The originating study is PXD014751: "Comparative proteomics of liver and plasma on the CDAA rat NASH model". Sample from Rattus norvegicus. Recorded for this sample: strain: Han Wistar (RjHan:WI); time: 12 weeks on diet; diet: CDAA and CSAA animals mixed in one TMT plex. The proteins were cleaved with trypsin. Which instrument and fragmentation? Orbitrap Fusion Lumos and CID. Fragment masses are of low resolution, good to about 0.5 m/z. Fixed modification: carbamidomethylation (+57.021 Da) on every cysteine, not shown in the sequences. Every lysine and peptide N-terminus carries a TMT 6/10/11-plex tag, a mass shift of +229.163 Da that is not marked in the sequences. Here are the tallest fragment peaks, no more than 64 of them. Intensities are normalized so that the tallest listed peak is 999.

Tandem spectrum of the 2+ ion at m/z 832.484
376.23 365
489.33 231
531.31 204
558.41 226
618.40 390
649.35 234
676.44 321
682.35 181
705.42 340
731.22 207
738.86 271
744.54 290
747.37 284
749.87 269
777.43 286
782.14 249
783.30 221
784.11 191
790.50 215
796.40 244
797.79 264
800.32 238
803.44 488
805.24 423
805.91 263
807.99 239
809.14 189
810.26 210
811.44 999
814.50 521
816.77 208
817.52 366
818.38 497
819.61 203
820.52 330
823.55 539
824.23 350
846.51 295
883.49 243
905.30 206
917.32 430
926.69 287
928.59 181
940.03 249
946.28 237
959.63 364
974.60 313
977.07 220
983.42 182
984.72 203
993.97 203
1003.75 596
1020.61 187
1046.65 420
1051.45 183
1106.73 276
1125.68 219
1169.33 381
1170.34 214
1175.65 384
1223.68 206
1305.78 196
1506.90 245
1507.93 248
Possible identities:
#1 EAQFLVEELK | 99%
Molecular formula: C71[13C]8H128N14[15N]2O22 | Monoisotopic mass: 1662.9598 Da | Bonds covered: 8 of 9 | Species: Rattus norvegicus
Peaks accounted for:
m/z 376.23: y1
m/z 489.33: y2
m/z 618.40: y3
m/z 747.37: y4
m/z 846.51: y5
m/z 959.63: y6
m/z 1106.73: y7
m/z 1305.78: y9
m/z 558.41: b3
m/z 705.42: b4
m/z 818.38: b5
m/z 1046.65: b7
m/z 1175.65: b8
m/z 790.50: a5
m/z 823.55: precursor-H2O++